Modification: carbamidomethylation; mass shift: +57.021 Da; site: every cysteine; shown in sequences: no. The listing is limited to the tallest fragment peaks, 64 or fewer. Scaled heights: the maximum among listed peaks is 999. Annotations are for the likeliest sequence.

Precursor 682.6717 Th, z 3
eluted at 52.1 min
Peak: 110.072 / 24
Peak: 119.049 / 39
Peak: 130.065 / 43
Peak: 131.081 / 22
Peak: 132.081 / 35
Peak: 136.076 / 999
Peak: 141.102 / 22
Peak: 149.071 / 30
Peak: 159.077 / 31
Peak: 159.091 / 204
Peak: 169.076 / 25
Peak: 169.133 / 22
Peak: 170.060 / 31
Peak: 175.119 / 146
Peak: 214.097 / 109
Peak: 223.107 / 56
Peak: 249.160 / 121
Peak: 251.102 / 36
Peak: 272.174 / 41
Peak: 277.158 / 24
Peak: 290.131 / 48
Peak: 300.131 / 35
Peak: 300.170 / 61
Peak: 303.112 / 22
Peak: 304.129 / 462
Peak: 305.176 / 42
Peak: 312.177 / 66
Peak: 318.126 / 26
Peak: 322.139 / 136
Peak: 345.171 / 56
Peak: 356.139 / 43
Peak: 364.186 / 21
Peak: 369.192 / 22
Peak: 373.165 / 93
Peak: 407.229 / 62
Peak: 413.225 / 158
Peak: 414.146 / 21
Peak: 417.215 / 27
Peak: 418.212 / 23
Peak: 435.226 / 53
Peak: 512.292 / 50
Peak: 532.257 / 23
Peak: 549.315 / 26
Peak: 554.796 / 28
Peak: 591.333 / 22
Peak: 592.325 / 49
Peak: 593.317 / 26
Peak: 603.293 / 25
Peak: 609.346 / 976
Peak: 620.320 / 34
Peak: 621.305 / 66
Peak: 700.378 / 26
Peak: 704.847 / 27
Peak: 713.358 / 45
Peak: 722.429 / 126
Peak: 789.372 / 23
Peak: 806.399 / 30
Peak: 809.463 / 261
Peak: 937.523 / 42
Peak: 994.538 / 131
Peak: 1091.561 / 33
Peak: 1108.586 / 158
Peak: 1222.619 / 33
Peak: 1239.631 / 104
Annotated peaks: 110.072: Imm-H; 131.081: a2; 136.076: Imm-Y; 159.077: b2; 159.091: Imm-W; 175.119: y1; 223.107: internal SY-CO; 251.102: internal SY; 272.174: internal LW-CO; 290.131: internal WM-CO; 300.131: internal NGQ; 300.170: internal LW; 303.112: internal MNG; 304.129: b3-H2O; 305.176: y5++; 312.177: y2; 318.126: internal WM; 322.139: b3; 345.171: internal WW-CO; 364.186: internal SYL; 373.165: internal WW; 407.229: a4; 413.225: y3; 417.215: b4-H2O; 435.226: b4; 512.292: y4; 554.796: y10++; 591.333: y5-H2O; 592.325: y5-NH3; 603.293: b5-H2O; 609.346: y5; 620.320: y11++; 621.305: b5; 704.847: y12-NH3++; 713.358: y12++; 722.429: y6; 789.372: b6-H2O; 806.399: y13++; 809.463: y7; 937.523: y8; 994.538: y9; 1091.561: y10-NH3; 1108.586: y10; 1239.631: y11
Rank 1: ASYLWWMNGQSLPVTHR (prob. 99%)
PTMs: none; Formula: C94H136N26O24S; Theoretical neutral mass: 2044.9942 Da; Backbone bonds with an ion: 15 of 16; Protein: Pregnancy-specific beta-1-glycoprotein 9 (PSG9, Q00887); Taxon: Homo sapiens; Neutral mass: 2044.993 Da; Order not shown by the fragments: A1-S2

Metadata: The sample under study is from Homo sapiens. Fragmentation was carried out by HCD.